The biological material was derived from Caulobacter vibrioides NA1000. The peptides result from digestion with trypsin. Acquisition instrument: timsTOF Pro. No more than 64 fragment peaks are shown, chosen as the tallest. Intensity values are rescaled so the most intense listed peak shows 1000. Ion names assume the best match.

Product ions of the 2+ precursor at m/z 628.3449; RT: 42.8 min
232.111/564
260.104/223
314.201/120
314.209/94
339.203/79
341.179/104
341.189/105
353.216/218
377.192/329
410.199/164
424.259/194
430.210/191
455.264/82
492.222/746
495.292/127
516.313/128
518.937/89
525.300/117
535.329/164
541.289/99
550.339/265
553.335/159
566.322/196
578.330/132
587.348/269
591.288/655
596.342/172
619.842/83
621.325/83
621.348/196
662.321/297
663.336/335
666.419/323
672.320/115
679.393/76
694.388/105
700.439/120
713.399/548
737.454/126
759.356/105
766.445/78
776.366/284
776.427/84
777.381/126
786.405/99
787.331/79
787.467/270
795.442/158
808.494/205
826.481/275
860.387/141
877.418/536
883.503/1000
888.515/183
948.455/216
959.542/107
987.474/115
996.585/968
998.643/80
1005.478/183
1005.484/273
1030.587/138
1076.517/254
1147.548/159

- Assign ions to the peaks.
  550.339 [y4+], 713.399 [y5+ +Y], 826.481 [y6+ +I], 883.503 [y7+ +G], 996.585 [y8+ +L], 260.104 [b2+ +C(cam)V], 430.210 [b4+ +LG], 232.111 [a2+], 619.842 [parent-NH3++]

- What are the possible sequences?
  C(cam)VLGIYYLVR
ID confidence: 0.99
Apparently also in the isolation window: LVTPAALAAAGATNAVDAMR [z=3] - 314.209 [b3+], 492.222 [y4+], 553.335 [b6+], 591.288 [y5+], 666.419 [b7+], 737.454 [b8+], 776.366 [y7+], 808.494 [b9+], 877.418 [y8+], 948.455 [y9+], 1005.478 [y10+], 1076.517 [y11+], 1147.548 [y12+]